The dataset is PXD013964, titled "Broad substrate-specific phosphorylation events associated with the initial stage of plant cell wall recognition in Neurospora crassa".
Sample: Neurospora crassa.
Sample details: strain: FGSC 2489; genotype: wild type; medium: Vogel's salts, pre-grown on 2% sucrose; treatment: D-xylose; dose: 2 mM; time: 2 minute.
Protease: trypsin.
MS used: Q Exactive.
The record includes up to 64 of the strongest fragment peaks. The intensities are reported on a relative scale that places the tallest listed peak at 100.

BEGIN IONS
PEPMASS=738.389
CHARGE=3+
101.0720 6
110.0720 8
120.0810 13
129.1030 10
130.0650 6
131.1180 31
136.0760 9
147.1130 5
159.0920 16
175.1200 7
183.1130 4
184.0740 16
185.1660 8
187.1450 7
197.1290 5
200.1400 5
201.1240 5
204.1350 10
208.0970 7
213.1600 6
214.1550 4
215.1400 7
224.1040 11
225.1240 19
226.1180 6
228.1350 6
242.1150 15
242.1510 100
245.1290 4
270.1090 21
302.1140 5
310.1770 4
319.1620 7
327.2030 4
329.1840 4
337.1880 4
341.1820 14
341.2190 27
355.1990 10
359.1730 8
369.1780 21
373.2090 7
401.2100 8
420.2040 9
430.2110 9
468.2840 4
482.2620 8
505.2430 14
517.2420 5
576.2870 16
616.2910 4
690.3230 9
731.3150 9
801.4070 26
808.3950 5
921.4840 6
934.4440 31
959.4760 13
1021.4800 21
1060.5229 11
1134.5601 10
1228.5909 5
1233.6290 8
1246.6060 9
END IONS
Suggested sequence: GTTLLPGDVIWTGTPQGVGMGR
ID confidence: 0.90
Modified residues: none; Formula: C97H157N27O30S; Protein match: Fumarylacetoacetate hydrolase (NCU07506, V5INW5); Position in protein: 233-254; Taxon: Neurospora crassa; Neutral mass: 2212.145 Da; Residues the ladder does not order: G1-L4, L5-I10, G13-T14, P15-V18, G19-G21
Peak labels: 801.4070 [y8]; 270.1090 [int PGD]; 369.1780 [int PGDV]; 159.0920 [immonium W]; 242.1150 [b3-H2O]; 959.4760 [y10]; 1060.5229 [y11]; 355.1990 [b4-H2O]; 1246.6060 [y12]; 420.2040 [y4]; 482.2620 [int PGDVI]; 401.2100 [y8^2+]; 373.2090 [b4]; 175.1200 [y1]; 101.0720 [immonium Q]; 1228.5909 [y12-H2O]; 468.2840 [b5-H2O]